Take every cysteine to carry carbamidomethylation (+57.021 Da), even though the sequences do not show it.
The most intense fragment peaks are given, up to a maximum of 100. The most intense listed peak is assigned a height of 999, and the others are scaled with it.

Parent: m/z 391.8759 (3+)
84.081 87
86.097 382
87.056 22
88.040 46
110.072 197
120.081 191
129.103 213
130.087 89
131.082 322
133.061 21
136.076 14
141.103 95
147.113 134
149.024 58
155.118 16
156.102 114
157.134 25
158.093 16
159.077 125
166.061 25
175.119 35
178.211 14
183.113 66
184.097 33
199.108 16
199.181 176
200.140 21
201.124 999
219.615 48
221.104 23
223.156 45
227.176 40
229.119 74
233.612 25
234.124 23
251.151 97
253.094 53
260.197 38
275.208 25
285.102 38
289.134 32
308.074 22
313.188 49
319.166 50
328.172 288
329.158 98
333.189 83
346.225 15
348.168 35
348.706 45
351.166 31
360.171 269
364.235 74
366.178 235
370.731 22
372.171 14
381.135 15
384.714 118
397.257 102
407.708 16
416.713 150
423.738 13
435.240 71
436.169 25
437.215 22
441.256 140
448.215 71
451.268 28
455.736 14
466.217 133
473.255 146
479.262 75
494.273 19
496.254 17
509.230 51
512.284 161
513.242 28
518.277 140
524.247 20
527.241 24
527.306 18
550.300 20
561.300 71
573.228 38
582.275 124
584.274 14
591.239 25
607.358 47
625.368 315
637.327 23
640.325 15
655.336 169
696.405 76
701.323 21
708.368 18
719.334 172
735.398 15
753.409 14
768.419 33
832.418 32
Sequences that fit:
1. DILLHM[+15.9949]CKK [0.99]
Molecular formula: C50H88N14O14S2; Monoisotopic mass: 1172.6046 Da; Precursor mass error: +1.1 ppm; Observed mass: 1172.606 Da; Order not shown by the fragments: D1-I2
Fragment ions: y1 +K (147.11), y2 +K (275.21), y3 +C (435.24), y4 +M[+15.9949] (582.28), y5 +H (719.33), y5++ (360.17), y6 +L (832.42), y6++ (416.71), y7++ +L (473.26), b2 +DI (229.12), y1-H2O (129.10), y1-NH3 (130.09), y4-CH4SO (518.28), y5-CH4SO (655.34), y5-CH4SO++ (328.17), y6-CH4SO (768.42), y6-CH4SO++ (384.71), y7-CH4SO++ (441.26), a1 (88.04), a2 (201.12), internal-LLH (364.24), internal-M[+15.9949]CK (436.17), internal-HM[+15.9949]CK (573.23), imm K-NH3 (84.08), imm L/I (86.10), imm H (110.07)

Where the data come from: This one is from Borreliella burgdorferi. Recorded for this sample: run type: fraction series; strain: B31-5A4; extract: total proteome, high pH reversed-phase fractionation; fraction: fraction 13.